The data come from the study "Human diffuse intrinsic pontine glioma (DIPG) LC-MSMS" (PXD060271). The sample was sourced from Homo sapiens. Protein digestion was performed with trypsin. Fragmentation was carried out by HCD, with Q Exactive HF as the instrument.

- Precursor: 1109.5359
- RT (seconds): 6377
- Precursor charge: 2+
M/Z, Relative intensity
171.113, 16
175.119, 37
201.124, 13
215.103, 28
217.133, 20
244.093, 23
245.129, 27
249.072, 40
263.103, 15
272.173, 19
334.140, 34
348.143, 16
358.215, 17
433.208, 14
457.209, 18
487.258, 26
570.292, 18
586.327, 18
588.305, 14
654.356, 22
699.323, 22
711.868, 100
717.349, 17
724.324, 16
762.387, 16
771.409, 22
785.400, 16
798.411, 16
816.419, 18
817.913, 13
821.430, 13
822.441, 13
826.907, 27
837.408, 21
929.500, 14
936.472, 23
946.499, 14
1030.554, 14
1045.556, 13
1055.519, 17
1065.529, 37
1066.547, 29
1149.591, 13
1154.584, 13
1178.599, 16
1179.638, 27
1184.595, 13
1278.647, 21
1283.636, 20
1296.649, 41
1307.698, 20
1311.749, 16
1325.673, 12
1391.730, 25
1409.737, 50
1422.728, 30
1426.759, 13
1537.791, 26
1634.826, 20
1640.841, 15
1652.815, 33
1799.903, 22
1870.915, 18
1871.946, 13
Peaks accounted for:
249.07	y2 +DD
348.14	y3 +V
588.31	b5
717.35	b6 +E
816.42	b7 +V
929.50	b8 +I
1030.55	b9 +T
1296.65	b11 +HE
1409.74	b12 +L
1537.79	b13 +Q
1652.82	b14 +D
826.91	b14++
1799.90	b15 +F
1870.92	b16 +A
457.21	b4-H2O
570.29	b5-H2O
798.41	b7-H2O
1149.59	b10-H2O
1278.65	b11-H2O
1391.73	b12-H2O
1634.83	b14-H2O
817.91	b14-H2O++
334.14	internal DFA
358.22	internal PFL
433.21	internal DFAV
487.26	internal PFLE
586.33	internal PFLEV
Candidate: ETPFLEVITHELQDFAVDD
Probability correct: 0.99
Other contenders: nothing close
Molecular formula: C100H148N22O35; Theoretical neutral mass: 2217.0477 Da; Precursor mass error: +4.3 ppm; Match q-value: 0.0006; Specificity: one end was not made by the enzyme; Order taken from the database: E1-L5, H10-E11